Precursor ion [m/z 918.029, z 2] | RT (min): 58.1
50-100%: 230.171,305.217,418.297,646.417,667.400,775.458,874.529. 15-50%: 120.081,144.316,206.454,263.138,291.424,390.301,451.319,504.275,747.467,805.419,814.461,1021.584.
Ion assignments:
m/z 120.081: immonium F
m/z 305.217: intact tag
m/z 390.301: a1
m/z 418.297: b1
m/z 451.319: y1
m/z 646.417: b3
m/z 667.400: y3
m/z 775.458: b4
m/z 814.461: y4
m/z 874.529: b5
m/z 1021.584: b6
Best match: (tmtpro)-LLDEVFFSEK(tmtpro) [99%]
PTMs: a TMTpro tag on the N-terminus and a TMTpro tag on K10
Theoretical neutral mass: 1834.0373 Da
Backbone bonds with an ion: 7 of 9
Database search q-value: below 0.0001
Protein match: Proteasome subunit alpha type-4 (Psma4, Q9R1P0)
Order not fixed by the main ion series: L2-D3, S8-E9

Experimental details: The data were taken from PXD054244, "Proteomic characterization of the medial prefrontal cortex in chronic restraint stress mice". The sample derives from Mus musculus. The sample: material: medial prefrontal cortex. The protease here was trypsin. The spectra were recorded on Orbitrap Fusion Lumos.